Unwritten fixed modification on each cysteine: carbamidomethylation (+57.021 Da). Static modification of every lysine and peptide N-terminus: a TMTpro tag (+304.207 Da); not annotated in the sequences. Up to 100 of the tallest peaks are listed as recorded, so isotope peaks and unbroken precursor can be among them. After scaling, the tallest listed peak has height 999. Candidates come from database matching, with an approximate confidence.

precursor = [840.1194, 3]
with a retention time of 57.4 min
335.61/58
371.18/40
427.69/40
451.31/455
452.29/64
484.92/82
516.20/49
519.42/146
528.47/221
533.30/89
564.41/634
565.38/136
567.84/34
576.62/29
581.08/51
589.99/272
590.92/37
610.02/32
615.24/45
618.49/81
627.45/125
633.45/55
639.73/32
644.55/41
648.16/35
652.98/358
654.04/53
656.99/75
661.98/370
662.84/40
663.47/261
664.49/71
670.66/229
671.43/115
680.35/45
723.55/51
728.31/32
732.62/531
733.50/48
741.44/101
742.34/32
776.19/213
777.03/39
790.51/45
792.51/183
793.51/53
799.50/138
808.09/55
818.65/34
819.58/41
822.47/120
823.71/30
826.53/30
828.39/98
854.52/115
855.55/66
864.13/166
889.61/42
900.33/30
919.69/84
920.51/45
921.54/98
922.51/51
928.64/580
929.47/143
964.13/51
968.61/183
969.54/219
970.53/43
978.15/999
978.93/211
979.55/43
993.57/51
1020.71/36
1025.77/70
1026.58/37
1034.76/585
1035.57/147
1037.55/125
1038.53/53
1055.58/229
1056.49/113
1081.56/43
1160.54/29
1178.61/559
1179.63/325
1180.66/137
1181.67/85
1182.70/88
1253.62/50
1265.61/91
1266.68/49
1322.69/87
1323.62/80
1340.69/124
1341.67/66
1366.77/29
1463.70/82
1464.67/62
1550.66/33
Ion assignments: 451.31 -> y1 +K | 564.41 -> y2 +I | 663.47 -> y3 +V | 792.51 -> y4 +E | 921.54 -> y5 +E | 1081.56 -> y6 +C | 1178.61 -> y7 +P | 589.99 -> y7++ | 1265.61 -> y8 +S | 633.45 -> y8++ | 1366.77 -> y9 +T | 1463.70 -> y10 +P | 732.62 -> y10++ | 776.19 -> y11++ +S | 889.61 -> y13++ +LN | 993.57 -> y15++ +HA | 533.30 -> b2 +LD | 741.44 -> b4 +HA | 371.18 -> b4++ | 854.52 -> b5 +L | 968.61 -> b6 +N | 484.92 -> b6++ | 1055.58 -> b7 +S | 528.47 -> b7++ | 1253.62 -> b9 +PT | 627.45 -> b9++ | 1340.69 -> b10 +S | 799.50 -> b12++ +PC | 864.13 -> b13++ +E | 928.64 -> b14++ +E | 978.15 -> b15++ +V | 1034.76 -> b16++ +I | 1037.55 -> b7-H2O | 618.49 -> b9-H2O++ | 1322.69 -> b10-H2O | 919.69 -> b14-H2O++ | 826.53 -> a5 | 452.29 -> y1 13C | 565.38 -> y2 13C | 664.49 -> y3 13C | 742.34 -> b4 13C | 793.51 -> y4 13C | 855.55 -> b5 13C | 922.51 -> y5 13C | 1056.49 -> b7 13C | 1179.63 -> y7 13C | 1266.68 -> y8 13C | 1323.62 -> b10-H2O 13C | 1341.67 -> b10 13C | 1464.67 -> y10 13C
Interpretation: LDHALNSPTSPCEEVIK 0.99
Modifications: only the fixed ones
Chemical formula: C97[13C]14H182N24[15N]4O35S
Monoisotopic mass: 2517.3394 Da
Precursor mass error: -1.2 ppm
Intensity explained: 69%
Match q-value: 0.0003
Taxon: Homo sapiens
Order taken from the database: L1-D2, H3-A4

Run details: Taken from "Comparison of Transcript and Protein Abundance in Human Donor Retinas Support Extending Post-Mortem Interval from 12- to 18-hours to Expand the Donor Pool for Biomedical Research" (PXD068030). Biological source: Homo sapiens. Sample details: material: retina (macular punch inferior to fovea); mixed in multiplex: post-mortem interval 12 h and 18 h, 7 donors; fraction: high pH fraction 23% acetonitrile. Proteins were cut into peptides with trypsin. Fragmentation: CID; instrument: Orbitrap Eclipse. Expect fragment mass errors of up to 0.5 m/z.